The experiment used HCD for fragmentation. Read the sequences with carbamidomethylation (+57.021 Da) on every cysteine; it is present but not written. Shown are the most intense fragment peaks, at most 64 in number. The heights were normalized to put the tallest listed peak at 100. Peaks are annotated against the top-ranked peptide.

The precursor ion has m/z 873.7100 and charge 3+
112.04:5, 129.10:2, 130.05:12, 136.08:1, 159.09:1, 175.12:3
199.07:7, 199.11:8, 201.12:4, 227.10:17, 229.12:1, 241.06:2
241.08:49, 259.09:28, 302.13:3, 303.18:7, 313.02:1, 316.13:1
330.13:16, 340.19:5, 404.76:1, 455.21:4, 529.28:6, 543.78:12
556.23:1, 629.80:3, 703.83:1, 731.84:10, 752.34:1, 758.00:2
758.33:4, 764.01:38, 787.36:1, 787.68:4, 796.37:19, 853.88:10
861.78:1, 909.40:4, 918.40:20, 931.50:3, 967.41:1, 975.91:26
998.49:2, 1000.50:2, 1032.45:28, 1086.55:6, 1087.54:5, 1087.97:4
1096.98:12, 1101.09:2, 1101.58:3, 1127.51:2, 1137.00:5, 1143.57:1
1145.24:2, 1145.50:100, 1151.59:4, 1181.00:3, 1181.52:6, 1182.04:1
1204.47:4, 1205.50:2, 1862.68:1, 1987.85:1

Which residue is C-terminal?
The residue is arginine (R).

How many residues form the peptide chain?
Residues: 22.

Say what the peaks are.
y19++ (1145.50), b2-H2O (241.08), y19+++ (764.01), b2 (259.09), y17++ (1032.45), y16++ (975.91), y15++ (918.40), y13++ (796.37), PE internal (227.10), b3 (330.13), b1 (130.05), y8++ (543.78), y18++ (1096.98), y14++ (853.88), y12++ (731.84), PE-CO internal (199.11), y2 (303.18), y8 (1086.55), y4 (529.28), y19-NH3++ (1137.00), PEL internal (340.19), y15-H2O++ (909.40), y18-H2O++ (1087.97), PELD internal (455.21), y20+++ (787.68), LD-CO internal (201.12), y1 (175.12), y10++ (629.80), a3 (302.13), Imm-W (159.09), b5 (556.23), LD internal (229.12), y13-H2O++ (787.36), y16-NH3++ (967.41)

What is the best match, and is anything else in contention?
[Acetyl]-SEAPELDEDEGFGDWSQRPEQR (prob. 0.99)